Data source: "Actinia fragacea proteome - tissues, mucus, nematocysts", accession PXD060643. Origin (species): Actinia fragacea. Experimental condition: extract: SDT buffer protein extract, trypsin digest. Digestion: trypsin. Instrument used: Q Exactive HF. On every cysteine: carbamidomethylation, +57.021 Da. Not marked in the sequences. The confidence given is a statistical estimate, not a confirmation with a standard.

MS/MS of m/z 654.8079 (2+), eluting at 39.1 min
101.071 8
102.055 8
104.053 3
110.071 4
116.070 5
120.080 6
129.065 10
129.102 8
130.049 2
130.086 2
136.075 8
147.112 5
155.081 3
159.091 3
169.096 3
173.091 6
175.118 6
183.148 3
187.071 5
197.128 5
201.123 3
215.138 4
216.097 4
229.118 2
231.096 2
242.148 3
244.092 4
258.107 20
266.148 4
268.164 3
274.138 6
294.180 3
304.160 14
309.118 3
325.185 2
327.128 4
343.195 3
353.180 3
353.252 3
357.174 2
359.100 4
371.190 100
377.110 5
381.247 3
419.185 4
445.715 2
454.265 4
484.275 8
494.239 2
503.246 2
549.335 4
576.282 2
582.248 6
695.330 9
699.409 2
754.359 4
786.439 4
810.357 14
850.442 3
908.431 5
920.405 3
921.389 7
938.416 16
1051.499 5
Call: AGEIQDLYDER
How sure: firm
Chemical formula: C55H85N15O22 | Calculated monoisotopic mass: 1307.5994 Da | Precursor error: +1.4 ppm | Explained intensity: 65% | Neutral mass: 1307.601 Da | Stretches of unproven order: A1-G2
Labelled peaks: {"a2": 101.071, "imm. E": 102.055, "b2": 129.065, "imm. Y": 136.075, "y1": 175.118, "GE internal": 187.071, "DL-CO internal": 201.123, "QD-CO internal": 216.097, "DL internal": 229.118, "IQ internal": 242.148, "QD internal": 244.092, "b3": 258.107, "y2": 304.160, "a4": 343.195, "b4-H2O": 353.180, "IQD internal": 357.174, "b4": 371.190, "y3": 419.185, "y4": 582.248, "y5": 695.330, "y6": 810.357, "y7-H2O": 920.405, "y7-NH3": 921.389, "y7": 938.416, "y8": 1051.499}